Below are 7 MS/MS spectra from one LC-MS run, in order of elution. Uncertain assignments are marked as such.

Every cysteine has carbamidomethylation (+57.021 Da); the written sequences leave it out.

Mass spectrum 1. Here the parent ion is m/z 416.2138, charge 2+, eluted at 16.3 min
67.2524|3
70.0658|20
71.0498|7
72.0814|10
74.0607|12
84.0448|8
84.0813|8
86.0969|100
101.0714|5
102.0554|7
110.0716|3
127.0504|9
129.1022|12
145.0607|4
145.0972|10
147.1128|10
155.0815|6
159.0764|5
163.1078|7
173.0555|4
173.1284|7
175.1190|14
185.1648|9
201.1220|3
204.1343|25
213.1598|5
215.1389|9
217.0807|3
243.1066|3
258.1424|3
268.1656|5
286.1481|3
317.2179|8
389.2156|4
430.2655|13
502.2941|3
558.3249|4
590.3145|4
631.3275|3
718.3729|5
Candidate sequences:
  GDTGAP(+15.99)GLK, probability 0.75
Peak assignments:
147.11: y1 +K
317.22: y3 +GL
430.27: y4 +P(+15.99)
558.32: y6 +GA
173.06: b2 +GD
129.10: y1-H2O
145.06: a2
159.08: TG internal
217.08: DT internal
70.07: immonium P
74.06: immonium T
84.08: immonium K-NH3
86.10: immonium L/I

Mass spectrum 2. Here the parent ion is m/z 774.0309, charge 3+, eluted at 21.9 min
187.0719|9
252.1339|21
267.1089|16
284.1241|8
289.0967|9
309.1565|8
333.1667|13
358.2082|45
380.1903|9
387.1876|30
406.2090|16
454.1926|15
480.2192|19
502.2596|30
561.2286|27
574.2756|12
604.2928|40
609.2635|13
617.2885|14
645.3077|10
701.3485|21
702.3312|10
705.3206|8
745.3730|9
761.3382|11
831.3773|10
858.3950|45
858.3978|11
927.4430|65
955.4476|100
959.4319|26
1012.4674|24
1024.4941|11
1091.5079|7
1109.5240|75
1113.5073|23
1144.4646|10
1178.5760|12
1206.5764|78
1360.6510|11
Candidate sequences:
  GEPGPQGHAGAPGPPGPPGSN(+0.98)GSPGGK isolated at M+1, probability 0.90
Formula: C98H147N31O35
Theoretical neutral mass: 2318.0676 Da
Peak assignments:
358.21: y4
502.26: y6 +GS
617.29: y7 +N(+0.98)
761.34: y9 +GS
858.40: y10 +P
955.45: y11 +P
1012.47: y12 +G
1109.52: y13 +P
1206.58: y14 +P
1360.65: y16 +PG
187.07: b2 +GE
284.12: b3 +P
831.38: b9
959.43: b11 +GA
480.22: b11++
1113.51: b13 +PG
1091.51: y13-H2O
645.31: b15-H2O++
252.13: PGP internal
309.16: GPPG internal
380.19: PGPQ internal
406.21: PGPPG internal
454.19: PPGSN(+0.98) internal
574.28: PGPQGH internal

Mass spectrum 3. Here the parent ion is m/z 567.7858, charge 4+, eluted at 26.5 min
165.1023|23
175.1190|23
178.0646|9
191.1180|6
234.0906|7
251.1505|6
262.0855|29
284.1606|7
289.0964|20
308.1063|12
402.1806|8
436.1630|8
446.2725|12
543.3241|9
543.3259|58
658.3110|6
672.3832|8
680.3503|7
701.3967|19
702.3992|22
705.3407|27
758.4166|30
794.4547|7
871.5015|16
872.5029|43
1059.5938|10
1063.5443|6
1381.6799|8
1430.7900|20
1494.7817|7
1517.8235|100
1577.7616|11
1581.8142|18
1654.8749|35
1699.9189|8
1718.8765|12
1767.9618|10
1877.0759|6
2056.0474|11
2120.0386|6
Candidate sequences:
  FCQLHSSGARPPAPAM(+15.99)PGLTR isolated at M+1, probability 0.95
Formula: C97H155N31O28S2
Theoretical neutral mass: 2266.1099 Da
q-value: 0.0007
Peak assignments:
175.12: y1 +R
446.27: y4 +GLT
543.32: y5 +P
1494.78: y15
1581.81: y16 +S
1718.88: y17 +H
2120.04: y20 +CQL
308.11: b2 +FC
436.16: b3 +Q
705.34: b13++
1577.76: b15 +PA
794.45: y8-CH4SO
1059.59: y11-CH4SO
1430.79: y15-CH4SO
1517.82: y16-CH4SO
1654.87: y17-CH4SO
1767.96: y18-CH4SO
2056.05: y20-CH4SO
402.18: CQL internal

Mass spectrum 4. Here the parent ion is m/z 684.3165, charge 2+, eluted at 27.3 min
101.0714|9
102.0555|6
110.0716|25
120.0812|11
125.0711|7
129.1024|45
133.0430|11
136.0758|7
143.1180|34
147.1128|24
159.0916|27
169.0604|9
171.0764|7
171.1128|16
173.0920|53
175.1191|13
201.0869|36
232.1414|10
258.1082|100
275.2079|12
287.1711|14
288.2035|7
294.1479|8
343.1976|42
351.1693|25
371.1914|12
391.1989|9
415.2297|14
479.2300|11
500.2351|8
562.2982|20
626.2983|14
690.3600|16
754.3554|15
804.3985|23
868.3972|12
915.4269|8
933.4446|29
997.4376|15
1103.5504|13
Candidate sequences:
  (+26.02)-SSGIENGAFQGM(+15.99)K, probability 0.85
Theoretical neutral mass: 1366.6187 Da
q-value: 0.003
Peak assignments:
147.11: y1 +K
294.15: y2 +M(+15.99)
351.17: y3 +G
479.23: y4 +Q
626.30: y5 +F
754.36: y7 +GA
868.40: y8 +N
997.44: y9 +E
201.09: b2 +(+26.02)-SS
258.11: b3 +G
371.19: b4 +I
500.24: b5 +E
129.10: y1-H2O
287.17: y3-CH4SO
415.23: y4-CH4SO
562.30: y5-CH4SO
690.36: y7-CH4SO
804.40: y8-CH4SO
933.44: y9-CH4SO
1103.55: y11-CH4SO
173.09: a2
343.20: a4
143.12: GI-CO internal
171.11: GI internal
101.07: immonium Q
102.06: immonium E
120.08: immonium F

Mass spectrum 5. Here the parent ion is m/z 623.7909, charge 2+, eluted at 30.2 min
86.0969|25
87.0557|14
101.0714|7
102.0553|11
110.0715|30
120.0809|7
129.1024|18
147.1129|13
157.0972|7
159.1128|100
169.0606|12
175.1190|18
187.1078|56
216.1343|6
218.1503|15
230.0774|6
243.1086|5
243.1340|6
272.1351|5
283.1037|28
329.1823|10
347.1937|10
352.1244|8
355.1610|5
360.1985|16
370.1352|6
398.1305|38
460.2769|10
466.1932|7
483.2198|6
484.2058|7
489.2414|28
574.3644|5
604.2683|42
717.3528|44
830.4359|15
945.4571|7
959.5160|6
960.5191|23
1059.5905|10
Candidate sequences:
  EGNDLLDEANR isolated at M+1, probability 0.99
Formula: C49H80N16O22
Theoretical neutral mass: 1244.5633 Da
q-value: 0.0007
Peak assignments:
175.12: y1 +R
360.20: y3 +AN
489.24: y4 +E
604.27: y5 +D
717.35: y6 +L
830.44: y7 +L
945.46: y8 +D
272.14: y2-NH3
169.06: b2-H2O
283.10: b3-H2O
398.13: b4-H2O
102.06: a1
230.08: ND internal
86.10: immonium L/I
87.06: immonium N

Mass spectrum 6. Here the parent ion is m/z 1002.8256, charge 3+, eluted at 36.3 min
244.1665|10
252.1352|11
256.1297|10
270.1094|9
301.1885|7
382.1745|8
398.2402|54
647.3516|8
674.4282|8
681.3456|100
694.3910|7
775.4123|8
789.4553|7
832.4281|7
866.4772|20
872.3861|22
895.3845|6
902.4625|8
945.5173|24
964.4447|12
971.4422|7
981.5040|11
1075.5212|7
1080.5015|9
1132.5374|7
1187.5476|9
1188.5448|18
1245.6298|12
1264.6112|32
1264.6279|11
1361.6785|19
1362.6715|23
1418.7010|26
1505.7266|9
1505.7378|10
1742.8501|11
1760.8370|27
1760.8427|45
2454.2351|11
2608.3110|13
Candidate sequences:
  GDAGPPGPQGLQGLPGTSGPPGEN(+0.98)GKPGEPGPK isolated at M+1, probability 0.90
Formula: C129H201N37O46
Theoretical neutral mass: 3004.4526 Da
Peak assignments:
244.17: y2 +PK
301.19: y3 +G
398.24: y4 +P
866.48: y9
981.50: y10 +N(+0.98)
1264.61: y13 +PGE
1361.68: y14 +P
1418.70: y15 +G
1505.73: y16 +S
1760.84: y19 +PGT
2454.24: y26
2608.31: y28 +PG
1075.52: b12
1132.54: b13 +G
1245.63: b14 +L
1742.85: y19-H2O
252.14: GPP internal
256.13: PGT internal
1362.67: y14 isotope

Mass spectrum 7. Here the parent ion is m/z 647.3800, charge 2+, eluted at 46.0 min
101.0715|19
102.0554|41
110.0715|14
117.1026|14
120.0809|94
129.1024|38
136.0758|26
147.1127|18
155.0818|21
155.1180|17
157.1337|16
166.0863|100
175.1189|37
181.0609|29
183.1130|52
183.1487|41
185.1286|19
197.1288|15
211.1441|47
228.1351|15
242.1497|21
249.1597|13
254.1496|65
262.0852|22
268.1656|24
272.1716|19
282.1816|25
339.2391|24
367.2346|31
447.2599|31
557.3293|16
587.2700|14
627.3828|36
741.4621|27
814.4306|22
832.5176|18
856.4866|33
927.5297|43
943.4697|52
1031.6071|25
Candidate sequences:
  (+26.02)-VGALATQPLLER, probability 0.85
Theoretical neutral mass: 1292.7452 Da
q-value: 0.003
Peak assignments:
175.12: y1 +R
627.38: y5
856.49: y7 +TQ
927.53: y8 +A
183.11: b2 +(+26.02)-VG
254.15: b3 +A
367.23: b4 +L
155.12: a2
339.24: a4
242.15: GAL internal
101.07: immonium Q
102.06: immonium E

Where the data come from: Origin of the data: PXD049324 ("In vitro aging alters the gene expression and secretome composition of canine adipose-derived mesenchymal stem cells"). The sample originates from Canis lupus familiaris. The sample: strain: adipose-derived mesenchymal stem cells; material: secretome (conditioned culture medium); health: healthy donor; medium: serum-free DMEM low glucose, 48 h; extract: TCA/deoxycholate protein precipitation, trypsin digest. For digestion, trypsin was used. Data were collected on Q Exactive Plus.